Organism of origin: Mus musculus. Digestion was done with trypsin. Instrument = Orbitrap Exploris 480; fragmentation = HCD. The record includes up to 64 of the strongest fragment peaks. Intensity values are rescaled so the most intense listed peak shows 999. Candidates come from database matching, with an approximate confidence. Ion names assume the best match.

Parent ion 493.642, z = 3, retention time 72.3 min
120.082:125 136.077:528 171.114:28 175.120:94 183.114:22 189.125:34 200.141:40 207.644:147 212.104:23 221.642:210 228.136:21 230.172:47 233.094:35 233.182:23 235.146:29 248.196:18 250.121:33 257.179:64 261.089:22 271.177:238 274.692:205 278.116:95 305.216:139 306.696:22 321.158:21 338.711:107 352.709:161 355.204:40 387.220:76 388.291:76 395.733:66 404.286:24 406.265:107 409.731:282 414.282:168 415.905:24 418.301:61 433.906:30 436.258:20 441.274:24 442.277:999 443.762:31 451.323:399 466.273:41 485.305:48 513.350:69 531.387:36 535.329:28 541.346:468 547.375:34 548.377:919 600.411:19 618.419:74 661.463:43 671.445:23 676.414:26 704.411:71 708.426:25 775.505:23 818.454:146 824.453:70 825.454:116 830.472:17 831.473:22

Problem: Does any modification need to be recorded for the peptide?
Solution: Yes, list a TMTpro tag on the N-terminus and a TMTpro tag on K7.

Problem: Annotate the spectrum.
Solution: y1 451.323; y2 548.377; y2(2+) 274.692; y3 661.463; y4 775.505; b1 442.277; b1(2+) 221.642; b2 541.346; b2(2+) 271.177; b3 704.411; b3(2+) 352.709; b4 818.454; b4(2+) 409.731; b5(2+) 466.273; a1 414.282; a2 513.350; a3 676.414; internal NL-28 200.141; internal NL 228.136; internal YN-28 250.121; internal YN 278.116; Imm-Y 136.077; cleaved tag 305.216

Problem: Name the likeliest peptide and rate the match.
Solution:
* (+304.21)-HVYNLPK(+304.21) [0.99]

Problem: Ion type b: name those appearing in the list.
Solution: b1, b2, b3, b4 and b5.

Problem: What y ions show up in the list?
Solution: y1, y2, y3 and y4.

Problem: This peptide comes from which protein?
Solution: Transmembrane protein 209 (Tmem209, Q8BRG8), residues 513 to 519.

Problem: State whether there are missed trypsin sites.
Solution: No site was missed.